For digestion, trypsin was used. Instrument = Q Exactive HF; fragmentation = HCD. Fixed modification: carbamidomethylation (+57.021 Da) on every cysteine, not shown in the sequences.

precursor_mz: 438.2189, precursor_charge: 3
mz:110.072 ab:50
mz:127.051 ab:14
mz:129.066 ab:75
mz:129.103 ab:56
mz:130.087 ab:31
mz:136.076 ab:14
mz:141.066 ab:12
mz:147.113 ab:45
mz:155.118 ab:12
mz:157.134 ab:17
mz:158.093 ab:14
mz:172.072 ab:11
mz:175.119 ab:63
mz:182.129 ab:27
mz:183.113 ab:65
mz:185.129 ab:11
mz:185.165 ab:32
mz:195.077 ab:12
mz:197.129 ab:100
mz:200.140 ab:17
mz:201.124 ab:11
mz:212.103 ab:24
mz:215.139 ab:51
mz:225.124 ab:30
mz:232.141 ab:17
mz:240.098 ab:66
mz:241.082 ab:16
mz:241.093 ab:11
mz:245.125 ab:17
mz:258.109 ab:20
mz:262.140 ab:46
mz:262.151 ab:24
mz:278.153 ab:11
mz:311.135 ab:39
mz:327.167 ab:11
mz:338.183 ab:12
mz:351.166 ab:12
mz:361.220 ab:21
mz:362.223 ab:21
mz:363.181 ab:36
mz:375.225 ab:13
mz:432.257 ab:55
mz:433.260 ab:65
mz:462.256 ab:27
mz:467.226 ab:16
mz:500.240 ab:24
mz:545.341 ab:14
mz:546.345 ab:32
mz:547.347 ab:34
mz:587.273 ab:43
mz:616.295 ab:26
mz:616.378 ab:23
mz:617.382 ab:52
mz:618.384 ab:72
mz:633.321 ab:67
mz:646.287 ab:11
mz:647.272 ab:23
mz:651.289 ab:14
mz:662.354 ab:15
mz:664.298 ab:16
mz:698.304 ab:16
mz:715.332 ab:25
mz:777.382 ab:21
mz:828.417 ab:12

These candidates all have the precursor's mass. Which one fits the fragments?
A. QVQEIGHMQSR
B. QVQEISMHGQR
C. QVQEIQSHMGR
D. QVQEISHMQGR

Candidate C.

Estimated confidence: near certain, 99%
What each peak is:
mz,ion
175.12,y1
110.07,H immonium
587.27,y5
363.18,y3
715.33,y6
500.24,y4
232.14,y2
200.14,a2
467.23,b4-18
698.30,y6-17
158.09,y1-17
828.42,y7
338.18,b3-18
Probably mixed in: EQALAVSR (2+), giving b2 258.11, y2 262.15, y3 361.22, y4 432.26, y5 545.34, y6 616.38